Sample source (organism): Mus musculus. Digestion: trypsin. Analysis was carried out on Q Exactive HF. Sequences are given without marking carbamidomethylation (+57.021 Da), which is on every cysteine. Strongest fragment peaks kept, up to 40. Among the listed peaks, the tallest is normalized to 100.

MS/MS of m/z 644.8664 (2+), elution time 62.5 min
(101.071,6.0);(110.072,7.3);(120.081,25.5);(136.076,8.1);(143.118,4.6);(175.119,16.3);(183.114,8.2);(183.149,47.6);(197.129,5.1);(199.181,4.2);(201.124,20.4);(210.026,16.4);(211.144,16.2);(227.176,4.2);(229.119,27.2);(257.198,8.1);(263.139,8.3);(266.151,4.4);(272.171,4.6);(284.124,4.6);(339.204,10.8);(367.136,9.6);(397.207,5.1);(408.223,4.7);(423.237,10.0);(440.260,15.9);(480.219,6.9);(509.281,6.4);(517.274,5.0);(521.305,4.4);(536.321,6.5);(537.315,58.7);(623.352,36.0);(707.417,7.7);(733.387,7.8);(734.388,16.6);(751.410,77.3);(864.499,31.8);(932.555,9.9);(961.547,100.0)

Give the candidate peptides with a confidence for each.
1. LDVPIQSIFTR	99%

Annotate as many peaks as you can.
175.119 y1
423.237 y3
536.321 y4
623.352 y5
751.410 y6
864.499 y7
961.547 y8
229.119 b2
734.388 y6-NH3
201.124 a2
183.149 internal PI-CO
197.129 internal VP
211.144 internal PI
339.204 internal PIQ
101.071 immonium Q
120.081 immonium F

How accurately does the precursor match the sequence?
The theoretical m/z is 644.8666, which gives an error of -0.3 ppm.